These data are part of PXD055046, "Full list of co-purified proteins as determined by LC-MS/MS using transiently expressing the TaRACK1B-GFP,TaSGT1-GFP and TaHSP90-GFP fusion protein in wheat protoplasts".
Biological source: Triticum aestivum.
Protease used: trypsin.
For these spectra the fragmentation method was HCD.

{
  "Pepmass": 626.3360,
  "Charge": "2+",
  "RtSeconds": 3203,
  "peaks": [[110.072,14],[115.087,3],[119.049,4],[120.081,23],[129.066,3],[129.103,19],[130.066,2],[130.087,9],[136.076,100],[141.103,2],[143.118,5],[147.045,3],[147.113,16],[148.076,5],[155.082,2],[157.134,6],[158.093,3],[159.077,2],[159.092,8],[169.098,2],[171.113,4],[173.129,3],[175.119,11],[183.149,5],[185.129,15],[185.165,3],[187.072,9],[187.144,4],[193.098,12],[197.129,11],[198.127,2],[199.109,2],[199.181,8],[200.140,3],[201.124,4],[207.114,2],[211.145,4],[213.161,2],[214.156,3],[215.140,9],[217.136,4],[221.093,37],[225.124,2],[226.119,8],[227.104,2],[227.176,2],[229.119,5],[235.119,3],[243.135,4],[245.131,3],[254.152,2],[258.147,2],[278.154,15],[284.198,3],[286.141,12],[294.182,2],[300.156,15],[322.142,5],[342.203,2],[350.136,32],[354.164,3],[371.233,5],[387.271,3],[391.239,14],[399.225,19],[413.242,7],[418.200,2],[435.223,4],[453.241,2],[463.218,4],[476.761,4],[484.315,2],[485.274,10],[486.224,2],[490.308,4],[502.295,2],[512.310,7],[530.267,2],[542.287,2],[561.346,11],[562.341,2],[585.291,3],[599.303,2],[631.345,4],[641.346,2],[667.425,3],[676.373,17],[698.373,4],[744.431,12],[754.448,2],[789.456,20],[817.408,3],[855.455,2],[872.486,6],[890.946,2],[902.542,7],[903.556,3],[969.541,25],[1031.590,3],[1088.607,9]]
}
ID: YGEIIDAVIMK, probability 0.99
Mods: none | Elemental formula: C57H94N12O17S | Calculated mass: 1250.6581 Da | Precursor mass error: -0.5 ppm | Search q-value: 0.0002 | Measured neutral mass: 1250.657 Da | Order not shown by the fragments: none
Peaks accounted for:
136.076 imm(Y)
221.093 b2
350.136 b3
789.456 y7
129.103 y1-H2O
399.225 int. IDAV
676.373 y6
147.113 y1
278.154 y2
300.156 int. GEI
391.239 y3
193.098 a2
286.141 int. DAV
561.346 y5
1088.607 y10
130.087 y1-NH3
215.140 int. EI-CO
187.072 int. GE
199.181 int. II-CO
902.542 y8
413.242 int. GEII
322.142 a3
143.118 int. AV-CO
229.119 int. ID
201.124 int. ID-CO
490.308 y4
243.135 int. EI
217.136 int. IM-CO
463.218 b4
171.113 int. AV
435.223 a4
284.198 int. AVI
1031.590 y9
185.165 int. VI-CO
245.131 int. IM
342.203 int. IID
227.176 int. II
213.161 int. VI
225.124 int. EI-H2O
159.077 int. GE-CO